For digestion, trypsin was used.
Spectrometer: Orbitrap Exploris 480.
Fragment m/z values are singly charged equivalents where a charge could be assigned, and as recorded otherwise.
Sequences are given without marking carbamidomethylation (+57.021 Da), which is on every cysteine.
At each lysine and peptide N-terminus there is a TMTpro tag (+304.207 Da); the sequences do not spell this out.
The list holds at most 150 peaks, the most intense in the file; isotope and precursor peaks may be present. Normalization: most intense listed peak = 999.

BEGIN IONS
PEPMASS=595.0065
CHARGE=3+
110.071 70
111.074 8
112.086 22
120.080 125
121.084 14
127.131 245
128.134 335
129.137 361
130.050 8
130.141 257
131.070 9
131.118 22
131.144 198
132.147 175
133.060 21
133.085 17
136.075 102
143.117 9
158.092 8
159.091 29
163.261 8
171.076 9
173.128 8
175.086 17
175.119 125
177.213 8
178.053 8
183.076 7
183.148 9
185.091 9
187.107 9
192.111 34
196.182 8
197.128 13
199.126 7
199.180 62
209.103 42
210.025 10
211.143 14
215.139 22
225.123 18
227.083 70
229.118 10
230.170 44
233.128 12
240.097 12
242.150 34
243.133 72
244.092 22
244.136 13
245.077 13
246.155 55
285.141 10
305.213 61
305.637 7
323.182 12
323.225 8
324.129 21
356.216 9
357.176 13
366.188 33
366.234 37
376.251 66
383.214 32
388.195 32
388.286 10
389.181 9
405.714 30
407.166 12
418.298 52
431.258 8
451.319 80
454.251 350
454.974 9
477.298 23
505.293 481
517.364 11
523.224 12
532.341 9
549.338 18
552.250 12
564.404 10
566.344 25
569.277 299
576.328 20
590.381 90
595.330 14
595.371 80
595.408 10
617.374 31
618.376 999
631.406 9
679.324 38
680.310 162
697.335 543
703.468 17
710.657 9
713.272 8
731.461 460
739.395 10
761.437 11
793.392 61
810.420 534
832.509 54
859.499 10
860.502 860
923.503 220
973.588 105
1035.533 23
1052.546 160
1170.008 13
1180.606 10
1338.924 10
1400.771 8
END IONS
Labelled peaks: 110.071: immonium H, 111.074: immonium H iso1, 112.086: immonium R-17, 127.131: tag reporter, 128.134: tag reporter, 129.137: tag reporter, 130.141: tag reporter, 131.144: tag reporter, 132.147: tag reporter, 158.092: y1-17, 175.119: y1, 192.111: y3^2, 209.103: internal AH, 215.139: internal EL-28, 225.123: internal EL-18, 242.150: internal LQ, 243.133: internal EL, 244.092: internal QD, 244.136: internal EL iso1, 246.155: y2, 285.141: y5^2, 305.213: tag ion, 324.129: internal DAH, 356.216: internal ELL, 357.176: internal LQD, 366.188: y3-17, 376.251: b1, 383.214: y3, 405.714: y7^2, 454.251: y4, 477.298: a2, 505.293: b2, 552.250: y5-17, 569.277: y5, 590.381: a3, 618.376: b3, 679.324: y6-18, 680.310: y6-17, 697.335: y6, 703.468: a4, 731.461: b4, 793.392: y7-17, 810.420: y7, 832.509: a5, 860.502: b5, 923.503: y8, 973.588: b6, 1052.546: y9
Ranked matches:
1. AELLEILQDAHAR [0.99]
Modifications: only the fixed ones; Theoretical neutral mass: 1781.9960 Da; Precursor mass error: +0.9 ppm; Bonds covered: 12 of 12; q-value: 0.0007; Observed mass: 1781.998 Da; Residues the ladder does not order: none